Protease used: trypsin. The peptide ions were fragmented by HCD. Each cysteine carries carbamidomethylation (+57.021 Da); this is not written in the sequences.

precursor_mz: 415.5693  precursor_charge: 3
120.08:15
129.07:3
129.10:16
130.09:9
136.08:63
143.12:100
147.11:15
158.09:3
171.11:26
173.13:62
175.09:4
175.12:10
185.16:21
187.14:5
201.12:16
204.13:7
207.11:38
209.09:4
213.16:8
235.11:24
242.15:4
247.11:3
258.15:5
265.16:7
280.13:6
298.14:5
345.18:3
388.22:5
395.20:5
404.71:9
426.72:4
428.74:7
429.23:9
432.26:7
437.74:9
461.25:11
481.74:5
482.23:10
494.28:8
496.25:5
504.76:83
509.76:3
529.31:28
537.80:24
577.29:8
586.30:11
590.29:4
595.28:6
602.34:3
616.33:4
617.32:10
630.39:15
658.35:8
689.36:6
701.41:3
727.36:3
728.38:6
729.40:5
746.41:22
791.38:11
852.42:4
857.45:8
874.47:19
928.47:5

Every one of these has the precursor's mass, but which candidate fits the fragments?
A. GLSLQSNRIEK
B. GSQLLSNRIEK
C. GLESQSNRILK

Final answer: A, GLSLQSNRIEK. Series b and y, matched ions: 9 for A, 3 for B and 4 for C.

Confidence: almost certain
Marked peaks: y1-H2O 129.10 | y1-NH3 130.09 | a2 143.12 | y1 147.11 | b2 171.11 | b3 258.15 | b8²⁺ 428.74 | y7-NH3²⁺ 429.23 | y7²⁺ 437.74 | y8²⁺ 494.28 | y9²⁺ 537.80 | y6 746.41 | y7-NH3 857.45 | y7 874.47